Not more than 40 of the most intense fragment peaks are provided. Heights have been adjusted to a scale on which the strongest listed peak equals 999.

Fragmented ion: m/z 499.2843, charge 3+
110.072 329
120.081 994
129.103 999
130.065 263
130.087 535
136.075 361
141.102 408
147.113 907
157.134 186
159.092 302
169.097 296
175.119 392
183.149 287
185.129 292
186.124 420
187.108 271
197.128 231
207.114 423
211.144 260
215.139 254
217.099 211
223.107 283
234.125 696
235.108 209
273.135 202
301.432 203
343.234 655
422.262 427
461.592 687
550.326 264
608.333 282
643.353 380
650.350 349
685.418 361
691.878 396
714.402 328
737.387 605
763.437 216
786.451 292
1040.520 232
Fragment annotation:
147.113 y1 +K
343.234 y3 +PV
714.402 y6 +EEI
550.326 y10^2
643.353 y12^2 +AD
691.878 y13^2 +P
461.592 y13^3
211.144 b2 +LP
1040.520 b10
129.103 y1-18
130.087 y1-17
183.149 a2
Candidate peptides: {"LPADSGKLEEIPVK": "99%"}
Chemical formula: C67H114N16O22
Calculated monoisotopic mass: 1494.8294 Da
Mass error: +1.1 ppm
Backbone bonds with an ion: 7 of 13
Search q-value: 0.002
Protein match: Similar to Transcobalamin-1 (Transcobalamin I) (TCI) (TC I) (tcnba, A2BFT0)
Protein's organism: Danio rerio
Order taken from the database: A3-D4, S5-L8, P12-V13

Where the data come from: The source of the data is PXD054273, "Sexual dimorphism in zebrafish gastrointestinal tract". Organism: Danio rerio. Sample conditions: material: gastrointestinal tract. Proteolysis: trypsin. Spectra were recorded on Q Exactive HF using HCD fragmentation.